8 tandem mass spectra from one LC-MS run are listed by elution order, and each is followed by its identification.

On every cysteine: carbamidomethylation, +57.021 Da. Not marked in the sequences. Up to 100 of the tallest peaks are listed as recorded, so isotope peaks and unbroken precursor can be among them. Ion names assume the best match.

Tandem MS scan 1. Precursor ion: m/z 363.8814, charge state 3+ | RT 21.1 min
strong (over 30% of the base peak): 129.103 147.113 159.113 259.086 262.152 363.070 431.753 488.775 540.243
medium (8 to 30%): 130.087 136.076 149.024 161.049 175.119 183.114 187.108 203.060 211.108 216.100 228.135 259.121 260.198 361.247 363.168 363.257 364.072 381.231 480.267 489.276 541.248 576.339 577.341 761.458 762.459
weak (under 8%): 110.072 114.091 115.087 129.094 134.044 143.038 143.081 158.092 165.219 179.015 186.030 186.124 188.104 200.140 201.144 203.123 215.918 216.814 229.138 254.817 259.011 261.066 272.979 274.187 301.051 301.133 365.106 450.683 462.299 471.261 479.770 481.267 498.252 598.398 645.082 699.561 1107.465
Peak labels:
y1-H2O 129.103
y1-NH3 130.087
y1 147.113
a2 200.140
b2-NH3 211.108
b2 228.135
b2 iso1 229.138
y2 260.198
y3 361.247
y7(2+) 381.231
y8(2+) 431.753
y4 462.299
y9-H2O(2+) 479.770
y9-NH3(2+) 480.267
y9(2+) 488.775
y9(2+) iso1 489.276
y5 576.339
y5 iso1 577.341
y7 761.458
y7 iso1 762.459
Potential peptides:
- INTGKNTTLK	99%
PTMs: none
Monoisotopic mass: 1088.6190 Da
Precursor error: +3.1 ppm
Organism: Homo sapiens

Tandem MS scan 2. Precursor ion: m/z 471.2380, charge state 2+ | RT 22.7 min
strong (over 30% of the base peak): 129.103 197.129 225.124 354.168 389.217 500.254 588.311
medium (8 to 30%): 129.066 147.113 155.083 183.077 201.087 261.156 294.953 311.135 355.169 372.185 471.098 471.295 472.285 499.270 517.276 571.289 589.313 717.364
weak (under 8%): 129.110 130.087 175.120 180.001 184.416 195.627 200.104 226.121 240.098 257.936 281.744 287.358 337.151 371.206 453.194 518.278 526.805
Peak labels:
y1-H2O 129.103
y1-NH3 130.087
y1 147.113
internal EA-H2O 183.077
a2 197.129
internal AQ 200.104
internal EA 201.087
b2 225.124
y2 261.156
b3 354.168
b3 iso1 355.169
y3-H2O 371.206
y3-NH3 372.185
y3 389.217
y4-NH3 500.254
y4 517.276
y4 iso1 518.278
y5-NH3 571.289
y5 588.311
y5 iso1 589.313
y6 717.364
Potential peptides:
- (-17.03)-QIEAQQNK	99%
PTMs: cyclisation to pyroglutamate on the N-terminus
Monoisotopic mass: 940.4614 Da
Precursor error: +0.0 ppm
Organism: Homo sapiens

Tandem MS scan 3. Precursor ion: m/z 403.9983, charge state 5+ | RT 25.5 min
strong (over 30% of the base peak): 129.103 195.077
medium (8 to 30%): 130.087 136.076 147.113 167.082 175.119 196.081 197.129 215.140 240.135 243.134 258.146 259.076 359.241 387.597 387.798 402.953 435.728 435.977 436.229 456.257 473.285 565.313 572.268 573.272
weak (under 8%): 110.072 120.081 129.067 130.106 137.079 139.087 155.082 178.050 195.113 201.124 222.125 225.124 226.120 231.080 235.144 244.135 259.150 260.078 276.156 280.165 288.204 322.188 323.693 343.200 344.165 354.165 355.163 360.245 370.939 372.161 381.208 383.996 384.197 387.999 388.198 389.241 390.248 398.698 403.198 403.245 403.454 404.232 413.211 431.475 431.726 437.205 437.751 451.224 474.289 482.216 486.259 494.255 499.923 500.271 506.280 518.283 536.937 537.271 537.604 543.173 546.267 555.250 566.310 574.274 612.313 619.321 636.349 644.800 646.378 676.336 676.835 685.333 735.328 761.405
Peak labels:
H immonium 110.072
y1-H2O 129.103
y1-NH3 130.087
y1-H2O iso1 130.106
y1 147.113
y2-H2O 258.146
b2-H2O 259.076
y2-H2O iso1 259.150
b2-H2O iso1 260.078
y2 276.156
y5(2+) 323.693
b3-H2O 372.161
y6(2+) 381.208
y3 389.241
y3 iso1 390.248
y7(2+) 437.751
y12(3+) 499.923
y4-H2O 500.271
y8(2+) 506.280
y4 518.283
y5 646.378
y11-H2O(2+) 676.336
y11-H2O(2+) iso1 676.835
y11(2+) 685.333
y6 761.405
Potential peptides:
- EM(+15.99)IEKDQDHLDKEIEK	99%
PTMs: oxidation on M2
Monoisotopic mass: 2014.9517 Da
Precursor error: +1.7 ppm
Organism: Homo sapiens

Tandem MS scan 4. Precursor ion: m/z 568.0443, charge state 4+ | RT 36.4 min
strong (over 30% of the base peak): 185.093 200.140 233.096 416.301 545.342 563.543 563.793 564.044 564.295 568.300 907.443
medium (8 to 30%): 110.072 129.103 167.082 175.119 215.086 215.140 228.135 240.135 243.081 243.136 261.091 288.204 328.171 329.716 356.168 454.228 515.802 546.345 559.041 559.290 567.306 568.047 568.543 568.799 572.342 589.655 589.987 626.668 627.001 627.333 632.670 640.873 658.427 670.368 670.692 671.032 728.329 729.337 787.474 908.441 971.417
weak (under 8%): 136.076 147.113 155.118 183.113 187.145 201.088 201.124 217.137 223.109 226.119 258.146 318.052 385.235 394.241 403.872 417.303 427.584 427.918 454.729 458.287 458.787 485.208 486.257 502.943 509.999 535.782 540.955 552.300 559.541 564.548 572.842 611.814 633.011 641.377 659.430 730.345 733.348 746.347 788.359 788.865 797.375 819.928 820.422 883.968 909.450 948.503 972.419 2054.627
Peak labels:
H immonium 110.072
y1 175.119
y3-NH3(2+) 200.140
internal IE-CO 215.140
a2 233.096
internal EK-H2O 240.135
b2-H2O 243.081
internal IE 243.136
internal EK 258.146
b2 261.091
y2 288.204
y5(2+) 329.716
b3-H2O 356.168
y6-H2O(2+) 385.235
y6(2+) 394.241
y3 416.301
y3 iso1 417.303
y10(3+) 427.584
y10(3+) iso1 427.918
y7(2+) 458.287
b4-H2O 485.208
internal IEKD 486.257
y8(2+) 515.802
y17(4+) 535.782
y4 545.342
y4 iso1 546.345
prec-H2O(4+) 563.543
prec-NH3(4+) 563.793
prec-NH3(4+) iso1 564.044
prec-NH3(4+) iso2 564.295
prec-NH3(4+) iso3 564.548
prec(4+) 568.047
prec(4+) iso1 568.300
y9(2+) 572.342
y9(2+) iso1 572.842
y14(3+) 589.655
y14(3+) iso1 589.987
y15(3+) 632.670
y15(3+) iso1 633.011
y10(2+) 640.873
y10(2+) iso1 641.377
y5 658.427
y5 iso1 659.430
y16(3+) 670.368
b6-H2O 728.329
b6-H2O iso1 729.337
b6-H2O iso2 730.345
b12-NH3(2+) 733.348
b6 746.347
y6 787.474
b13-H2O(2+) 797.375
y13(2+) 819.928
y14(2+) 883.968
y15(2+) 948.503
b8-H2O 971.417
b8-H2O iso1 972.419
Potential peptides:
- EMIEKDQDHLDKEIEKLR	99%
PTMs: none
Monoisotopic mass: 2268.1420 Da
Precursor error: +2.7 ppm
Organism: Homo sapiens

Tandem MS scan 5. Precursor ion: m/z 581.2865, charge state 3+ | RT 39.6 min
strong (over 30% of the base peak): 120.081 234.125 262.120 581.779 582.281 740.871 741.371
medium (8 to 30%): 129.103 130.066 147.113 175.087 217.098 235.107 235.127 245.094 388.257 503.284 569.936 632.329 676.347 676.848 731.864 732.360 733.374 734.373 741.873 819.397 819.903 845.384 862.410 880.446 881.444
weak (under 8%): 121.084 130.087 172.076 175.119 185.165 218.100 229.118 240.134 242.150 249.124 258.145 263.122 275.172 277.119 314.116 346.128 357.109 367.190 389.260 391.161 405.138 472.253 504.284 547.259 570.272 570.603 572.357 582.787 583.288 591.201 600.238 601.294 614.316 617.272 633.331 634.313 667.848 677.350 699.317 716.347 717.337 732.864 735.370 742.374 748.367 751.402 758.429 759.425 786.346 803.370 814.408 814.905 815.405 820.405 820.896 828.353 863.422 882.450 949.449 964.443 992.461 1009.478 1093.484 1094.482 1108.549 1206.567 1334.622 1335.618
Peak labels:
F immonium 120.081
F immonium iso1 121.084
y1-H2O 129.103
y1-NH3 130.087
y1 147.113
internal VE 229.118
a2 234.125
a2 iso1 235.127
internal LQ 242.150
b2-NH3 245.094
internal FT 249.124
y2-NH3 258.145
b2 262.120
b2 iso1 263.122
y2 275.172
internal FE 277.119
internal TED 346.128
b6(2+) 367.190
y3 388.257
y3 iso1 389.260
b3 391.161
internal ESRV 472.253
y4 503.284
y4 iso1 504.284
b9-NH3(2+) 547.259
y5-H2O 614.316
b5-NH3 617.272
y5 632.329
y5 iso1 633.331
y11-NH3(2+) 667.848
y11(2+) 676.347
y11(2+) iso1 676.848
y11(2+) iso2 677.350
b6-NH3 716.347
y12-H2O(2+) 731.864
y12-H2O(2+) iso1 732.360
y12-H2O(2+) iso2 732.864
b6 733.374
b6 iso1 734.373
y12(2+) 740.871
y12(2+) iso1 741.371
y12(2+) iso2 741.873
y12(2+) iso3 742.374
y13(2+) 814.408
y13(2+) iso1 814.905
y13(2+) iso2 815.405
b7-NH3 845.384
b7 862.410
y7 880.446
y7 iso1 881.444
y7 iso2 882.450
b8-NH3 992.461
b8 1009.478
b9-NH3 1093.484
b9-NH3 iso1 1094.482
y9 1108.549
Potential peptides:
- NFESRVEFTEDLQK	99%
PTMs: none
Monoisotopic mass: 1740.8319 Da
Precursor error: +3.3 ppm
Organism: Homo sapiens

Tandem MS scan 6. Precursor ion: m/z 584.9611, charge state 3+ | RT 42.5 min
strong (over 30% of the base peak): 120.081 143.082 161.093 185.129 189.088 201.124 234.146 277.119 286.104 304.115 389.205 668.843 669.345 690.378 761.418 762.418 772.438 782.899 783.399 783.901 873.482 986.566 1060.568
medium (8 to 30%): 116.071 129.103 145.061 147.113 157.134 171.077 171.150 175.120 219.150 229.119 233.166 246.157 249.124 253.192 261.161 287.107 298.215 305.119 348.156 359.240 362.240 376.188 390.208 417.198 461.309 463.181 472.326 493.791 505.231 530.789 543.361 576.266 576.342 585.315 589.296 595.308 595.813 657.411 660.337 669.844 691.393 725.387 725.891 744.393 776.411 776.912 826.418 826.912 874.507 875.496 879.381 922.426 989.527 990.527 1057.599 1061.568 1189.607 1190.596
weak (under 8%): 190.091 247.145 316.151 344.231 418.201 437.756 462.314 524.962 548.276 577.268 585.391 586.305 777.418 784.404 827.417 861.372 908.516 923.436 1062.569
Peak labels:
F immonium 120.081
y1-H2O 129.103
y1 147.113
internal IA-CO 157.134
a2 161.093
b2-H2O 171.077
internal IA 185.129
b2 189.088
b2 iso1 190.091
internal DI-CO 201.124
internal DI 229.119
internal IF-CO 233.166
y2 234.146
internal FE-CO 249.124
internal IF 261.161
internal FE 277.119
b3-H2O 286.104
b3-H2O iso1 287.107
b3 304.115
b3 iso1 305.119
internal SDI 316.151
y3-H2O 344.231
internal FEA 348.156
y3 362.240
internal DIF 376.188
a4 389.205
a4 iso1 390.208
b4 417.198
b4 iso1 418.201
y8(2+) 437.756
y4 461.309
y4 iso1 462.314
internal FEAD 463.181
internal DIFE 505.231
y10(2+) 530.789
y5 576.342
y11(2+) 595.308
y11(2+) iso1 595.813
y12-NH3(2+) 660.337
y12(2+) 668.843
y12(2+) iso1 669.345
y12(2+) iso2 669.844
y6 690.378
y13(2+) 725.387
y13(2+) iso1 725.891
y7-NH3 744.393
y7 761.418
y7 iso1 762.418
y14(2+) 782.899
y14(2+) iso1 783.399
y14(2+) iso2 783.901
y14(2+) iso3 784.404
y15(2+) 826.418
y15(2+) iso1 826.912
y15(2+) iso2 827.417
b8-H2O 861.372
y8 874.507
b8 879.381
y9 989.527
y9 iso1 990.527
y10 1060.568
y10 iso1 1061.568
y10 iso2 1062.569
y11 1189.607
Potential peptides:
- TSDIFEADIANDVKSK	99%
PTMs: none
Monoisotopic mass: 1751.8578 Da
Precursor error: +2.1 ppm
Organism: Homo sapiens

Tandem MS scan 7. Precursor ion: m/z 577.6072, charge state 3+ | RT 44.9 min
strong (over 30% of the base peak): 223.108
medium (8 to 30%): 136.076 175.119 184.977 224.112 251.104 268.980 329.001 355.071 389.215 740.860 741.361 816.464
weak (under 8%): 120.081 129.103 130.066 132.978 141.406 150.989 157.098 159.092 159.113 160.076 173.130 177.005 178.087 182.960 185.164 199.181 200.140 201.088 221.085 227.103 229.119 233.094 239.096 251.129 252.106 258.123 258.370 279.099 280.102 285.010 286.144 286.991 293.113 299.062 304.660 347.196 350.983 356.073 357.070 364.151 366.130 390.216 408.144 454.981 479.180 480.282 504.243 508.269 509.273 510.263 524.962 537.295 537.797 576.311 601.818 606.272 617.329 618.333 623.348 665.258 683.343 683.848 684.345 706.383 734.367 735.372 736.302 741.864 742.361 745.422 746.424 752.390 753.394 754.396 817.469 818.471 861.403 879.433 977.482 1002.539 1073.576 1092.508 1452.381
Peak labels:
Y immonium 136.076
W immonium 159.092
y1 175.119
internal AK 200.140
internal EA 201.088
a2 223.108
a2 iso1 224.112
internal LD 229.119
b2-H2O 233.094
b2 251.104
b2 iso1 252.106
internal AW 258.123
internal YD 279.099
internal YD iso1 280.102
internal YE 293.113
internal YEA 364.151
b3 366.130
y3 389.215
y3 iso1 390.216
internal DYE 408.144
internal DYEA 479.180
y4 504.243
y9(2+) 537.295
y9(2+) iso1 537.797
y10(2+) 601.818
y5 617.329
y5 iso1 618.333
y11(2+) 683.343
y11(2+) iso1 683.848
y11(2+) iso2 684.345
y12(2+) 740.860
y12(2+) iso1 741.361
y12(2+) iso2 741.864
y12(2+) iso3 742.361
y6 745.422
y6 iso1 746.424
y7 816.464
y7 iso1 817.469
y7 iso2 818.471
y8 1002.539
y9 1073.576
Potential peptides:
- SYDYEAWAKLDVDR	99%
PTMs: none
Monoisotopic mass: 1729.7948 Da
Precursor error: +2.9 ppm
Organism: Homo sapiens

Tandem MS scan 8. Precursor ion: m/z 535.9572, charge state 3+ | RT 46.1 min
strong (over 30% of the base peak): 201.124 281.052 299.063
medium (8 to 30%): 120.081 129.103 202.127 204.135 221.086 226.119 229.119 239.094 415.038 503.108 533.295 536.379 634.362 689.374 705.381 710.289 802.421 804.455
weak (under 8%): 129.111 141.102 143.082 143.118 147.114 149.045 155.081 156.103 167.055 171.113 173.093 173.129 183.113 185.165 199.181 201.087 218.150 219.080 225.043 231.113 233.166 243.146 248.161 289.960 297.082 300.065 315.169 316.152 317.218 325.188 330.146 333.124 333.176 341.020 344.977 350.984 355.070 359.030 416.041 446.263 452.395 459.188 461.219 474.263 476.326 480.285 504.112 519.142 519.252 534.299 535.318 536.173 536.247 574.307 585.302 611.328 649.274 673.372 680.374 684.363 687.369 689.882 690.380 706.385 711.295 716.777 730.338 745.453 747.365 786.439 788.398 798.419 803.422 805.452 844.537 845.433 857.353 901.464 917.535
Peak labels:
y1-H2O 129.103
y1 147.114
a2 201.124
a2 iso1 202.127
y2 204.135
b2 229.119
y3-H2O 315.169
b3 316.152
internal SMN 333.124
y3 333.176
y4 446.263
internal SMNK 461.219
y5 533.295
y5 iso1 534.299
y13-H2O(2+) 680.374
y7-H2O 687.369
y13(2+) 689.374
y13(2+) iso1 689.882
y13(2+) iso2 690.380
y7 705.381
y7 iso1 706.385
y8-H2O 786.439
b7 802.421
b7 iso1 803.422
y8 804.455
y8 iso1 805.452
y9 917.535
Potential peptides:
- DISMNKLVATSLEGK	99%
PTMs: none
Monoisotopic mass: 1604.8444 Da
Precursor error: +3.4 ppm
Organism: Homo sapiens

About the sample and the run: Species of origin: Homo sapiens. Enzymatic digestion was performed using trypsin. The technique used to fragment the peptides was HCD.